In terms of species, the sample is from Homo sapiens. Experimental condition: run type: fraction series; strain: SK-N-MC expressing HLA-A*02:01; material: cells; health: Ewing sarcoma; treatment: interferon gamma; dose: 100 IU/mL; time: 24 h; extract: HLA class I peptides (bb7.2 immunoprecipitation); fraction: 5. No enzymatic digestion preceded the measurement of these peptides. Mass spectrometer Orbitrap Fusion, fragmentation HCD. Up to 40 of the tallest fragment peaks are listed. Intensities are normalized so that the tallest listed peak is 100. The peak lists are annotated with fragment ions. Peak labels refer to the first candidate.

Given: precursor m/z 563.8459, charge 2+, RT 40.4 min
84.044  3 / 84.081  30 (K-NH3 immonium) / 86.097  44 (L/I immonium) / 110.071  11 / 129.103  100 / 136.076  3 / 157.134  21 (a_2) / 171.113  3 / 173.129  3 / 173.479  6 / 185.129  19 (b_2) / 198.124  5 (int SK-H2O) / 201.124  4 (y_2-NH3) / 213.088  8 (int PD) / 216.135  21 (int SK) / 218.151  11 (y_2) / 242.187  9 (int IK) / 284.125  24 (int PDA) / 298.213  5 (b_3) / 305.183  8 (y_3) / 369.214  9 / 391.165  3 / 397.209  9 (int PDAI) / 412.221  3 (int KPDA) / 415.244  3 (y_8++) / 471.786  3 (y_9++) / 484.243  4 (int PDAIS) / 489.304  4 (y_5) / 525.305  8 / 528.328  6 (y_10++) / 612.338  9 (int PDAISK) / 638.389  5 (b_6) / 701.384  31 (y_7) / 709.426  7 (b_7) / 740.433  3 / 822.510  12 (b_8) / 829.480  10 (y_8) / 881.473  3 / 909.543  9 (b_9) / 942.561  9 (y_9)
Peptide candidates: {"ALIKPDAISKA": 0.99}
Molecular formula: C51H91N13O15
Precursor error: +1.3 ppm
Matched intensity: 68%
Bond coverage: 8 of 10
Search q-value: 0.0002
Residues whose order the peaks leave open: P5-D6, K10-A11